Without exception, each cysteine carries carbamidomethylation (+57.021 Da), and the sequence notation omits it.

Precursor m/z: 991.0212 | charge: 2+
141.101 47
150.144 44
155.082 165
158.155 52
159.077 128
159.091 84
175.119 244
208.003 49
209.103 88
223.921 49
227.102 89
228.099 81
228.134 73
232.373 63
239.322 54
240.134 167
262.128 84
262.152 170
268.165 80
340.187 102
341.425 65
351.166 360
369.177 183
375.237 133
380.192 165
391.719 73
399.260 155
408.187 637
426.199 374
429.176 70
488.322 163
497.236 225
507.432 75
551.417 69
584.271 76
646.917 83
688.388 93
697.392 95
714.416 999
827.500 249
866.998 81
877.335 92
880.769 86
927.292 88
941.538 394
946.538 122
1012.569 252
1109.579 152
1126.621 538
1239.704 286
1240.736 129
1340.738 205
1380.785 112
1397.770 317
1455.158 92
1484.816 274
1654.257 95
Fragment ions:
internal TG 159.077
y1 175.119
internal PE 227.102
internal LN 228.134
a3 240.134
y2 262.152
internal LPE 340.187
b4-H2O 351.166
b4 369.177
y3 375.237
b5-H2O 408.187
b5 426.199
y4 488.322
b6 497.236
b7 584.271
y6-NH3 697.392
y6 714.416
y7 827.500
y8 941.538
y9 1012.569
y10 1126.621
y11 1239.704
y12 1340.738
y13 1397.770
y14 1484.816
Suggested sequence: (pyro)-QGVTGASGTLNANLPELLSR
Match confidence: 99%
Modified residues: cyclisation to pyroglutamate on the N-terminus; Formula: C84H141N25O30; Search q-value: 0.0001; Protein match: Tryptophan synthase (MMYC01_201507, A0A175WEK8); Residues: 180-199; Taxon: Madurella mycetomatis; Observed mass: 1980.028 Da; Order not fixed by the main ion series: Q1-T4, P15-E16

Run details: Taxonomy: Madurella mycetomatis. Sample details: strain: MM55; material: mycelia; treatment: iron limitation; time: 7 days; medium: iron-deplete yeast nitrogen base with glucose and glutamine, pH 6.5; extract: SDS lysate, FASP tryptic digest. Enzyme: trypsin. Measured on Q Exactive (HCD).